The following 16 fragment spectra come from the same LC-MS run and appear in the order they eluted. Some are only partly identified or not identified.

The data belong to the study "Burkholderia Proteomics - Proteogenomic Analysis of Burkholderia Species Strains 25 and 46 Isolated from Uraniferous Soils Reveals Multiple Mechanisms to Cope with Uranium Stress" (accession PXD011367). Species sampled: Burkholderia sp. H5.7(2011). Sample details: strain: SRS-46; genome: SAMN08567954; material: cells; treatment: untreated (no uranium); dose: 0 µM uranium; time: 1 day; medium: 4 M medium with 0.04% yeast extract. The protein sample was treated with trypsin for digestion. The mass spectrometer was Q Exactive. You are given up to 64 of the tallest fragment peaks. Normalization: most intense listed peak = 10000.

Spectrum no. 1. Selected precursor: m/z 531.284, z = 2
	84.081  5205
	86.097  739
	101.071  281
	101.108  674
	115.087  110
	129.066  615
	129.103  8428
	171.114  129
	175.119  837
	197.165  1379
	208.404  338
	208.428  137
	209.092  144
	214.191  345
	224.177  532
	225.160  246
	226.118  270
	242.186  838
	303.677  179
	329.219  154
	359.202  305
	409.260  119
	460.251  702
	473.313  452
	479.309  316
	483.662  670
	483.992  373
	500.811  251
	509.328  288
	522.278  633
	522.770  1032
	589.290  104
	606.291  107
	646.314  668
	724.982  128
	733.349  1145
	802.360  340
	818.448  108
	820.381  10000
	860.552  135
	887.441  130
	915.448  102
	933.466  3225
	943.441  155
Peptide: KISSGEGVER, 0.99
Modified residues: none
Bond coverage: 7 of 9
Fragment assignments: 84.081: Imm-K-NH3, 86.097: Imm-L/I, 101.108: a(1), 175.119: y(1), 214.191: a(2), 224.177: b(2)-H2O, 225.160: b(2)-NH3, 242.186: b(2), 329.219: b(3), 460.251: y(4), 522.278: p-H2O++, 522.770: p-NH3++, 589.290: y(5), 646.314: y(6), 733.349: y(7), 820.381: y(8), 887.441: b(9), 915.448: y(9)-H2O, 933.466: y(9)

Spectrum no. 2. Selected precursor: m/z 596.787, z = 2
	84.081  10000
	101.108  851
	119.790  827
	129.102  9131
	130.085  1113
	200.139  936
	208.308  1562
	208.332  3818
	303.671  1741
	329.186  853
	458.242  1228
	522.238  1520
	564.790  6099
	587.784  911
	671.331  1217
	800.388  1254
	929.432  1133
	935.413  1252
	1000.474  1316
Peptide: KAETGPSPMM[Oxidation]K, 0.45; else KAETGPSPM[Oxidation]MK, 0.45
Too few site-determining ions to place the modification firmly.
Fragment assignments under the best match: 84.081: Imm-K-NH3, 101.108: a(1), 129.102: y(1)-H2O, 130.085: y(1)-NH3, 200.139: b(2), 329.186: b(3), 458.242: y(4)-CH4SO, 522.238: y(4), 564.790: p-CH4SO++, 587.784: p-H2O++, 671.331: b(7), 1000.474: y(10)-CH4SO

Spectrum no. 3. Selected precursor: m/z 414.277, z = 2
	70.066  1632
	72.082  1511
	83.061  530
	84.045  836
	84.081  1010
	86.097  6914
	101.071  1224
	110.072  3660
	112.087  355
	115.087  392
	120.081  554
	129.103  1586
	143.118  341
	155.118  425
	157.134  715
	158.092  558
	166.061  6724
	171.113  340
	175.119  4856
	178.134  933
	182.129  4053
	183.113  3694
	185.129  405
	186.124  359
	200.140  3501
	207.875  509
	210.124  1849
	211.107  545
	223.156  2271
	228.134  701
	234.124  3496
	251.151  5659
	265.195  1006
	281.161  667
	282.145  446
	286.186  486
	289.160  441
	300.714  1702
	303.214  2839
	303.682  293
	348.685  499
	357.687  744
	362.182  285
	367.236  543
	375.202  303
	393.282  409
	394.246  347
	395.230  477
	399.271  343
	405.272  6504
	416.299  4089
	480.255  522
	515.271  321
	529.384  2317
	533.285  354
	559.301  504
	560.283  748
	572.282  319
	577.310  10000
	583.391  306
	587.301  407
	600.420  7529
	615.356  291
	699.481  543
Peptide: QVALIKR, 0.99
Modified residues: none
Bond coverage: 5 of 6
Fragment assignments: 72.082: Imm-V, 84.045: Imm-Q-NH3, 84.081: Imm-K-NH3, 86.097: Imm-L/I, 101.071: a(1), 112.087: Imm-R-NH3, 143.118: internal-VA-CO, 157.134: internal-AL-CO, 158.092: y(1)-NH3, 171.113: internal-VA, 175.119: y(1), 185.129: internal-AL, 200.140: a(2), 210.124: b(2)-H2O, 211.107: b(2)-NH3, 228.134: b(2), 265.195: y(4)++, 281.161: b(3)-H2O, 282.145: b(3)-NH3, 286.186: y(2)-NH3, 300.714: y(5)++, 303.214: y(2), 394.246: b(4)-H2O, 395.230: b(4)-NH3, 399.271: y(3)-NH3, 405.272: p-H2O++, 416.299: y(3), 529.384: y(4), 583.391: y(5)-NH3, 600.420: y(5)

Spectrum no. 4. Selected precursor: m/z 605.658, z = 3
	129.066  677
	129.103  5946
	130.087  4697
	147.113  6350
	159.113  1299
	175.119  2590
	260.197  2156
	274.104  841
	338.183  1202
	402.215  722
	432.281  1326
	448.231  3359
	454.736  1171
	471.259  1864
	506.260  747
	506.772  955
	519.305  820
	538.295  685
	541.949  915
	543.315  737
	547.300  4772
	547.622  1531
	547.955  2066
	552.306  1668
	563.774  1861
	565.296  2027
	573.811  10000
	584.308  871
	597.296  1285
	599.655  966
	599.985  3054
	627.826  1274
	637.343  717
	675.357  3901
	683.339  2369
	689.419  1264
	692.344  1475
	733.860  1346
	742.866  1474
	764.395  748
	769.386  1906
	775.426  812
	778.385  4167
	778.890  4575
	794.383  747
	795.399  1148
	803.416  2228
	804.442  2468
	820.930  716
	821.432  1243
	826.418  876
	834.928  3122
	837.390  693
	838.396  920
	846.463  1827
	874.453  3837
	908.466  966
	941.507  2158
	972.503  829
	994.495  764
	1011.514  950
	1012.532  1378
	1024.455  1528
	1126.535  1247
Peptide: RGYAVQQAHDKETALK, 0.99
Modified residues: none
Bond coverage: 12 of 15
Fragment assignments: 129.103: y(1)-H2O, 130.087: y(1)-NH3, 147.113: y(1), 260.197: y(2), 338.183: b(6)++, 402.215: b(7)++, 432.281: y(4), 448.231: b(4), 471.259: y(8)++, 506.260: b(9)++, 506.772: y(9)++, 519.305: a(5), 543.315: y(5)-H2O, 547.300: b(5), 563.774: b(10)++, 599.655: p-H2O+++, 599.985: p-NH3+++, 627.826: b(11)++, 675.357: b(6), 683.339: b(12)-H2O++, 689.419: y(6), 692.344: b(12)++, 733.860: b(13)-H2O++, 742.866: b(13)++, 769.386: b(14)-H2O++, 775.426: a(7), 778.385: b(14)++, 778.890: b(14)++ isotope, 803.416: b(7), 804.442: y(7), 820.930: y(15)-H2O++, 821.432: y(15)-H2O++ isotope, 826.418: b(15)-NH3++, 834.928: b(15)++, 846.463: a(8), 874.453: b(8), 941.507: y(8), 994.495: b(9)-NH3, 1011.514: b(9), 1126.535: b(10)

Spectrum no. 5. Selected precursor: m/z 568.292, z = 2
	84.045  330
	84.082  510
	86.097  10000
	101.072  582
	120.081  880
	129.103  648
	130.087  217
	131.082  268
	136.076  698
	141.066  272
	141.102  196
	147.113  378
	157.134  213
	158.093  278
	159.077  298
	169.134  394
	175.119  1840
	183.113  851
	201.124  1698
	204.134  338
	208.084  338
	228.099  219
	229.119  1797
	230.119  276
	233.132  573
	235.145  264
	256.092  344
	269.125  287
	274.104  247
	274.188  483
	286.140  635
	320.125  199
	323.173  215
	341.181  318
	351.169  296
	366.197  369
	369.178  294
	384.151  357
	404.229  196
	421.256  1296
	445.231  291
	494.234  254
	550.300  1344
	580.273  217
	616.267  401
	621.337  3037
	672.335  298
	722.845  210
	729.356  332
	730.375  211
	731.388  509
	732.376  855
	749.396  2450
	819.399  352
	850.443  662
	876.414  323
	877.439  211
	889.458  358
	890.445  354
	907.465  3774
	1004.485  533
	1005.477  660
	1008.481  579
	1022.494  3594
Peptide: IDGTQAEFVR, 0.99
Modified residues: none
Bond coverage: 9 of 9
Fragment assignments: 84.045: Imm-E-H2O, 86.097: Imm-L/I, 101.072: Imm-Q, 120.081: Imm-F, 131.082: internal-GT-CO, 141.066: internal-GT-H2O, 158.093: y(1)-NH3, 159.077: internal-GT, 175.119: y(1), 201.124: a(2), 229.119: b(2), 256.092: internal-DGT-H2O, 274.104: internal-DGT, 274.188: y(2), 286.140: b(3), 366.197: y(6)-H2O++, 369.178: b(4)-H2O, 404.229: y(3)-NH3, 421.256: y(3), 445.231: y(8)-H2O++, 550.300: y(4), 621.337: y(5), 731.388: y(6)-H2O, 732.376: y(6)-NH3, 749.396: y(6), 850.443: y(7), 889.458: y(8)-H2O, 890.445: y(8)-NH3, 907.465: y(8), 1004.485: y(9)-H2O, 1022.494: y(9)

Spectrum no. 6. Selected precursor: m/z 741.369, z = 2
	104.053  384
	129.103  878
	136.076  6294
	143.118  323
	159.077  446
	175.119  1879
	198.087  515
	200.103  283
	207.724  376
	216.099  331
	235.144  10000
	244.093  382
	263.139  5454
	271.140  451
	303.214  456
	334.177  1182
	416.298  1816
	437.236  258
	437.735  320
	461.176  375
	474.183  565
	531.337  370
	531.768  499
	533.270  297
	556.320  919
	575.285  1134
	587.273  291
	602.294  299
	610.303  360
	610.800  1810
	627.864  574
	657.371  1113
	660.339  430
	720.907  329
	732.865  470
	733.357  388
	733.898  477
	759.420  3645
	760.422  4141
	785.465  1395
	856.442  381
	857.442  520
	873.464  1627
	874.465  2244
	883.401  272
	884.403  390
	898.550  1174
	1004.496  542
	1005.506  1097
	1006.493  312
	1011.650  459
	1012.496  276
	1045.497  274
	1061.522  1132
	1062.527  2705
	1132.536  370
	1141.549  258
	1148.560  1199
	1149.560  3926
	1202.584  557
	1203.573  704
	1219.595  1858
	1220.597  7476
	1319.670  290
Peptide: YVASGMNPMDLKR, 0.99
Modified residues: none
Bond coverage: 9 of 12
Fragment assignments: 104.053: Imm-M, 136.076: Imm-Y, 159.077: internal-AS, 175.119: y(1), 198.087: internal-ASG-H2O, 216.099: internal-ASG, 235.144: a(2), 263.139: b(2), 303.214: y(2), 334.177: b(3), 416.298: y(3), 437.236: y(7)++, 474.183: internal-MNPM, 610.303: y(11)++, 759.420: y(6), 856.442: y(7)-NH3, 873.464: y(7), 1004.496: y(8), 1061.522: y(9), 1148.560: y(10), 1202.584: y(11)-NH3, 1219.595: y(11)

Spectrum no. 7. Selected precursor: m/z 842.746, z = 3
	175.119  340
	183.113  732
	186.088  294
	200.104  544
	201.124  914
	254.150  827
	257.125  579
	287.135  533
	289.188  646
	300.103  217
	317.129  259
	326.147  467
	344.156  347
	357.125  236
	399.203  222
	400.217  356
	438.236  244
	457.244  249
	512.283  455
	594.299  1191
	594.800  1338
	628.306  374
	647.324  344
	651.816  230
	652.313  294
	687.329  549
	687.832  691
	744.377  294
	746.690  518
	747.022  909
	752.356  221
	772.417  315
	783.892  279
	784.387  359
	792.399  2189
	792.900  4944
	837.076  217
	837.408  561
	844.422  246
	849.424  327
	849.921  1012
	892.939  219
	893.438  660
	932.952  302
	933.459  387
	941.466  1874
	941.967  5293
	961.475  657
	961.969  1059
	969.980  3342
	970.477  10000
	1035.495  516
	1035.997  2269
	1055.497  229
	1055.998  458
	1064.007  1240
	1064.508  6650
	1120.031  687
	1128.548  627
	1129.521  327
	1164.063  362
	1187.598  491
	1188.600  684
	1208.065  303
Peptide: LSAQGMGPSNPIADNATEAGRAQNR, 0.99
Modified residues: none
Bond coverage: 15 of 24
Fragment assignments: 175.119: y(1), 183.113: b(2)-H2O, 201.124: b(2), 254.150: b(3)-H2O, 257.125: internal-AQG, 287.135: internal-SAQ, 317.129: internal-QGM, 344.156: internal-SAQG, 400.217: b(4), 457.244: b(5), 594.299: y(11)++, 594.800: y(11)++ isotope, 651.816: y(12)++, 652.313: y(12)++ isotope, 687.329: y(13)++, 687.832: y(13)++ isotope, 752.356: y(22)+++, 772.417: y(7), 783.892: y(15)-NH3++, 784.387: y(15)-NH3++ isotope, 792.399: y(15)++, 837.076: p-NH3+++, 837.408: p-NH3+++ isotope, 849.424: y(16)++, 892.939: y(17)++, 932.952: y(18)-NH3++, 933.459: y(18)-NH3++ isotope, 941.466: y(18)++, 969.980: y(19)++, 1035.495: y(20)++, 1055.497: b(22)++, 1055.998: b(22)++ isotope, 1064.007: y(21)++, 1187.598: y(11), 1188.600: y(11) isotope

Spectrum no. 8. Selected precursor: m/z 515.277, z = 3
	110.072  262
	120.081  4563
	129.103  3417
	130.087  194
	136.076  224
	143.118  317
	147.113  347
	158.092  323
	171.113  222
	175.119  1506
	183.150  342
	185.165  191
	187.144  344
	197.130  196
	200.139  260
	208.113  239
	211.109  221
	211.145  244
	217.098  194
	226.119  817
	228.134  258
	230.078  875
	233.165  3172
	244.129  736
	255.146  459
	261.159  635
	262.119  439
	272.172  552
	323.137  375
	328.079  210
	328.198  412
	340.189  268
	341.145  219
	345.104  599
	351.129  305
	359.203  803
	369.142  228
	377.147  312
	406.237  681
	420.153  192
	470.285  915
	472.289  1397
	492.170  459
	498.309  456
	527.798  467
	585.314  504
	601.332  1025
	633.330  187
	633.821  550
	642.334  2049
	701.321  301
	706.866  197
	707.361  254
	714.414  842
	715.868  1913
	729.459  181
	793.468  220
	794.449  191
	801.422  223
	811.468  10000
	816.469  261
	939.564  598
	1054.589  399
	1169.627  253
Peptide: IFNDDKPLELSPR, 0.99
Modified residues: none
Bond coverage: 12 of 12
Fragment assignments: 120.081: Imm-F, 158.092: y(1)-NH3, 175.119: y(1), 183.150: internal-PL-CO, 211.145: internal-PL, 228.134: y(4)-NH3++, 230.078: internal-ND, 233.165: a(2), 244.129: internal-DK, 255.146: y(2)-NH3, 261.159: b(2), 262.119: internal-FN, 272.172: y(2), 340.189: internal-PLE, 345.104: internal-NDD, 359.203: y(3), 377.147: internal-FND, 406.237: y(7)++, 470.285: y(8)++, 472.289: y(4), 492.170: internal-FNDD, 527.798: y(9)++, 585.314: y(10)++, 601.332: y(5), 633.330: y(11)-H2O++, 633.821: y(11)-NH3++, 642.334: y(11)++, 706.866: y(12)-H2O++, 707.361: y(12)-NH3++, 714.414: y(6), 715.868: y(12)++, 811.468: y(7), 939.564: y(8), 1054.589: y(9), 1169.627: y(10)

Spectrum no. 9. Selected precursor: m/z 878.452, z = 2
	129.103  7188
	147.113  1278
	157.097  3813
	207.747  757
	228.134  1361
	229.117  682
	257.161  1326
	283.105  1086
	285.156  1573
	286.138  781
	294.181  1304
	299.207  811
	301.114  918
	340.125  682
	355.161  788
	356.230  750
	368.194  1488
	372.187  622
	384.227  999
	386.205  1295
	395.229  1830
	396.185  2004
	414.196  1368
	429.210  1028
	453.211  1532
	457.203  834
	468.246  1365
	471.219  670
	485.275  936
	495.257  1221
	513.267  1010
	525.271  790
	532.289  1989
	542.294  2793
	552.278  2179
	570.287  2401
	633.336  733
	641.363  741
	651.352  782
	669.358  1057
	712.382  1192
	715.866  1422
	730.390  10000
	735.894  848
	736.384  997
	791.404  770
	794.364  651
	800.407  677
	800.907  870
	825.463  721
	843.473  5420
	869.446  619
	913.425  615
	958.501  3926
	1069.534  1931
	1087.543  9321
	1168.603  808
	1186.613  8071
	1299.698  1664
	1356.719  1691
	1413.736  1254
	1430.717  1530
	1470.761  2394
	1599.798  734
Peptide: GVEGGGLVEDLPTHTFK, 0.99
Modified residues: none
Bond coverage: 15 of 16
Fragment assignments: 129.103: a(2), 147.113: y(1), 157.097: b(2), 228.134: internal-GGL, 229.117: internal-VE, 285.156: internal-GGGL, 286.138: b(3), 294.181: y(2), 301.114: internal-EGGG, 395.229: y(3), 429.210: a(6), 457.203: b(6), 532.289: y(4), 542.294: a(7), 552.278: b(7)-H2O, 570.287: b(7), 633.336: y(5), 641.363: a(8), 651.352: b(8)-H2O, 669.358: b(8), 712.382: y(6)-H2O, 730.390: y(6), 791.404: y(15)-H2O++, 800.407: y(15)++, 800.907: y(15)++ isotope, 825.463: y(7)-H2O, 843.473: y(7), 869.446: p-H2O++, 913.425: b(10), 958.501: y(8), 1069.534: y(9)-H2O, 1087.543: y(9), 1168.603: y(10)-H2O, 1186.613: y(10), 1299.698: y(11), 1356.719: y(12), 1413.736: y(13), 1470.761: y(14), 1599.798: y(15)

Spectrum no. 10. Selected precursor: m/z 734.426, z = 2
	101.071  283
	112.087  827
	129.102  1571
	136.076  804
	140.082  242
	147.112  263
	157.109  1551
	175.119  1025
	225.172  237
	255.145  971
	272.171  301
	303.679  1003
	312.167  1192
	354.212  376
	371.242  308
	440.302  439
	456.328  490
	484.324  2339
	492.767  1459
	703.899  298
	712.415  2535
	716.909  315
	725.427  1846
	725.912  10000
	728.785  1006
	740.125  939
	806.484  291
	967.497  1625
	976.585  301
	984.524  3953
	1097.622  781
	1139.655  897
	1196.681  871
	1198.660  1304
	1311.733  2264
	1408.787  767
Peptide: RLTIPPQLGYGPR, 0.99
Modified residues: none
Bond coverage: 9 of 12
Fragment assignments: 101.071: Imm-Q, 112.087: Imm-R-NH3, 136.076: Imm-Y, 157.109: y(1)-H2O, 175.119: y(1), 255.145: y(2)-NH3, 272.171: y(2), 312.167: y(3)-NH3, 354.212: b(3)-NH3, 371.242: b(3), 456.328: a(4), 484.324: b(4), 492.767: y(9)++, 725.427: p-H2O++, 725.912: p-NH3++, 806.484: b(7), 967.497: y(9)-NH3, 976.585: b(9), 984.524: y(9), 1097.622: y(10), 1139.655: b(10), 1196.681: b(11), 1198.660: y(11), 1311.733: y(12)

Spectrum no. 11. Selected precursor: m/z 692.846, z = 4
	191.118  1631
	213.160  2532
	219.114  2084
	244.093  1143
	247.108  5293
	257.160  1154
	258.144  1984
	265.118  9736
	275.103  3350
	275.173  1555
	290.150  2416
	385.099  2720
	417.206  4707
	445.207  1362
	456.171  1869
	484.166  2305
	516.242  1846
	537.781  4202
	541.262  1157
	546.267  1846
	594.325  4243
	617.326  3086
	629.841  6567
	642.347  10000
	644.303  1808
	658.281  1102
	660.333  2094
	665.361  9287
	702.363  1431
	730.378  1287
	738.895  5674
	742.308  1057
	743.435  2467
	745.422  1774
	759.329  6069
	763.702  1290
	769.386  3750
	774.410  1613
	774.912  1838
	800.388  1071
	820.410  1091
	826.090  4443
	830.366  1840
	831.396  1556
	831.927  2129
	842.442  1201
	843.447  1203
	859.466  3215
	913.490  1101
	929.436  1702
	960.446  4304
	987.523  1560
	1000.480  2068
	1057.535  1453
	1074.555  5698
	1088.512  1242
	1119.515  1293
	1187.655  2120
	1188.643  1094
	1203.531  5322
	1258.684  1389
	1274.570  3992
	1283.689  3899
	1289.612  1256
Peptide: EYGITREEQDAFAALSQNKAEAAQK, 0.99
Modified residues: none
Bond coverage: 14 of 24
Fragment assignments: 191.118: internal-AF-CO, 219.114: internal-AF, 244.093: internal-QD, 257.160: y(2)-H2O, 258.144: y(2)-NH3, 265.118: a(2), 275.103: b(2)-H2O, 275.173: y(2), 290.150: internal-AFA, 445.207: b(4)-H2O, 516.242: internal-TREE, 537.781: y(10)++, 594.325: y(11)++, 617.326: y(6), 629.841: y(12)++, 665.361: y(13)++, 702.363: b(6)-H2O, 730.378: y(14)-NH3++, 738.895: y(14)++, 745.422: y(7), 769.386: y(21)+++, 774.410: y(15)++, 774.912: y(15)++ isotope, 826.090: y(23)+++, 831.396: b(7)-H2O, 831.927: y(16)++, 842.442: y(8)-NH3, 843.447: y(8)-NH3 isotope, 859.466: y(8), 960.446: b(8)-H2O, 987.523: y(9), 1057.535: y(10)-NH3, 1074.555: y(10), 1088.512: b(9)-H2O, 1203.531: b(10)-H2O, 1258.684: y(12), 1274.570: b(11)-H2O

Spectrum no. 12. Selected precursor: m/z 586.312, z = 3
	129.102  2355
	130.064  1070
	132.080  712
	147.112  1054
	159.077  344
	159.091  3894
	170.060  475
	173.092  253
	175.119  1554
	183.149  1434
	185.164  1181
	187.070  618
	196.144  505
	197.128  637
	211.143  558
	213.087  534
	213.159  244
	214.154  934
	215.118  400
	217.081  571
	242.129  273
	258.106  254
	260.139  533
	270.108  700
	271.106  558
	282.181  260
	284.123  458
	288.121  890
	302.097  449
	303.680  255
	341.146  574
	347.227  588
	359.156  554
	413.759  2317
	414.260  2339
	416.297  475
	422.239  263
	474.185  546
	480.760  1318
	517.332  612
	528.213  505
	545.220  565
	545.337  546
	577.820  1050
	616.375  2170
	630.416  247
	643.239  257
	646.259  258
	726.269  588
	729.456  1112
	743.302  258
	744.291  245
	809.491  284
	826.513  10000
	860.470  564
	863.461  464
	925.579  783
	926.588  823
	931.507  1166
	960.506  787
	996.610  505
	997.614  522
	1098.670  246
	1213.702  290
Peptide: WTDAADTAVPLAELKR, 0.99
Modified residues: none
Bond coverage: 8 of 15
Fragment assignments: 159.077: internal-DA-CO, 159.091: Imm-W, 173.092: internal-TA, 175.119: y(1), 183.149: internal-PL-CO, 187.070: internal-DA, 197.128: internal-VP, 211.143: internal-PL, 217.081: internal-TD, 258.106: internal-DAA, 260.139: a(2), 282.181: internal-PLA, 359.156: internal-TDAA, 413.759: y(7)++, 414.260: y(7)++ isotope, 416.297: y(3), 545.337: y(4), 616.375: y(5), 729.456: y(6), 743.302: b(7)-H2O, 809.491: y(7)-NH3, 826.513: y(7), 925.579: y(8), 926.588: y(8) isotope, 996.610: y(9), 997.614: y(9) isotope

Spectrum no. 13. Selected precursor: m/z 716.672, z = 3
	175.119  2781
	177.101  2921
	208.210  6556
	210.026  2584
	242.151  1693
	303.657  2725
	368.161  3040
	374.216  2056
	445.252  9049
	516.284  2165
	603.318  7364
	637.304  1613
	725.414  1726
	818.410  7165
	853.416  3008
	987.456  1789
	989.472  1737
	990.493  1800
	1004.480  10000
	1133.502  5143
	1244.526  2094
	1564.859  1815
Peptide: GFYFTSALQEGETNSAAAQR, 0.90
Modified residues: none
Bond coverage: 9 of 19
Fragment assignments: 175.119: y(1), 177.101: a(2), 242.151: internal-LQ, 368.161: b(3), 374.216: y(3), 445.252: y(4), 516.284: y(5), 603.318: y(6), 818.410: y(8), 987.456: y(10)-NH3, 1004.480: y(10), 1133.502: y(11), 1244.526: y(12)-NH3

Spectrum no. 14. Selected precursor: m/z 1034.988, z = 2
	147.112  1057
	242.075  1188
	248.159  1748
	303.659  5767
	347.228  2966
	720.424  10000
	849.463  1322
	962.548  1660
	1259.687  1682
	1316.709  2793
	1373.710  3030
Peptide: DSGYGSEGGPEALEPYLVTK, 0.90
Modified residues: none
Bond coverage: 9 of 19
Fragment assignments: 147.112: y(1), 242.075: b(3)-H2O, 248.159: y(2), 347.228: y(3), 720.424: y(6), 849.463: y(7), 962.548: y(8), 1259.687: y(11), 1316.709: y(12), 1373.710: y(13)

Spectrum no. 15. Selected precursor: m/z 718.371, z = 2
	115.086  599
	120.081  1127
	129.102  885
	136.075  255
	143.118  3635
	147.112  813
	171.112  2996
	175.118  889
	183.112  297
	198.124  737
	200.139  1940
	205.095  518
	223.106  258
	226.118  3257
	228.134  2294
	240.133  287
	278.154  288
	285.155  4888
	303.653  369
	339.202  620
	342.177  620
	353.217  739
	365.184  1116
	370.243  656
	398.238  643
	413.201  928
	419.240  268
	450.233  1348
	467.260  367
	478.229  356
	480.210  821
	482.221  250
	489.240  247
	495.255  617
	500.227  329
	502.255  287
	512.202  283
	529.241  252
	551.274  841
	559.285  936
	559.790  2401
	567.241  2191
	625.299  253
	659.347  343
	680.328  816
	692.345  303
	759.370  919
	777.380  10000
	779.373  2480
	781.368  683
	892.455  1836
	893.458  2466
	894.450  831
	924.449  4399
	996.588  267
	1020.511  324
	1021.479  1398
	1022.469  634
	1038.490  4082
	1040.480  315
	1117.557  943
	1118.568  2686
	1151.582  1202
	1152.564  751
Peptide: GLNLNFPLSDSMK, 0.99
Modified residues: none
Bond coverage: 11 of 12
Fragment assignments: 120.081: Imm-F, 129.102: y(1)-H2O, 143.118: a(2), 147.112: y(1), 171.112: b(2), 200.139: internal-LN-CO, 228.134: internal-LN, 278.154: y(2), 285.155: b(3), 342.177: internal-NLN, 365.184: y(3), 370.243: a(4), 398.238: b(4), 413.201: internal-PLSD, 480.210: y(4), 495.255: b(5)-NH3, 567.241: y(5), 659.347: b(6), 680.328: y(6), 759.370: y(7)-H2O, 777.380: y(7), 924.449: y(8), 1038.490: y(9), 1151.582: y(10)
Further peaks fit a co-eluting peptide: FGIPQISTGDMLR, charge 2, m/z 717.87; its peaks: 175.118: y(1), 205.095: b(2), 419.240: y(3), 779.373: y(7), 892.455: y(8), 1020.511: y(9), 1117.557: y(10)

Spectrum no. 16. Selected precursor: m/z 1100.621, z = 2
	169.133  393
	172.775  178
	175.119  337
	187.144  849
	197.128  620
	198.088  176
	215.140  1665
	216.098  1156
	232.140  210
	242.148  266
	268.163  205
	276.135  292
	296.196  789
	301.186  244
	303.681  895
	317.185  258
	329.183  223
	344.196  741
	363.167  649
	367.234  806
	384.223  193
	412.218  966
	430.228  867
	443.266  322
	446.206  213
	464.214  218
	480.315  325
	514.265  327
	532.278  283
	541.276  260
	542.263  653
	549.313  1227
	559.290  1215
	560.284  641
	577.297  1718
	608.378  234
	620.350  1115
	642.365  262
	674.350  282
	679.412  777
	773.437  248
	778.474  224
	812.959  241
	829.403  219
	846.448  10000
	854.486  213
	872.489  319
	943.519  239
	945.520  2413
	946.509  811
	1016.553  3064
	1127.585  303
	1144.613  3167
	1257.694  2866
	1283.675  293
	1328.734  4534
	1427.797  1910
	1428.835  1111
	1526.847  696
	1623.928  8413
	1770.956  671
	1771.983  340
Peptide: TLSQFPVVALQAVPEAGIFGR, 0.99
Modified residues: none
Bond coverage: 15 of 20
Fragment assignments: 175.119: y(1), 187.144: a(2), 197.128: b(2)-H2O, 198.088: internal-SQ-H2O, 215.140: b(2), 216.098: internal-SQ, 232.140: y(2), 242.148: internal-LQ, 268.163: internal-AVP, 276.135: internal-QF, 296.196: internal-PVV, 329.183: internal-LSQ, 344.196: internal-FPV, 363.167: internal-SQF, 367.234: internal-PVVA, 384.223: internal-ALQA, 412.218: b(4)-H2O, 430.228: b(4), 443.266: internal-FPVV, 480.315: internal-PVVAL, 532.278: y(5)-NH3, 549.313: y(5), 559.290: b(5)-H2O, 577.297: b(5), 608.378: internal-PVVALQ, 620.350: y(6), 674.350: b(6), 846.448: y(8), 854.486: b(8)-H2O, 872.489: b(8), 943.519: b(9), 945.520: y(9), 1016.553: y(10), 1127.585: y(11)-NH3, 1144.613: y(11), 1257.694: y(12), 1328.734: y(13), 1427.797: y(14), 1526.847: y(15), 1623.928: y(16)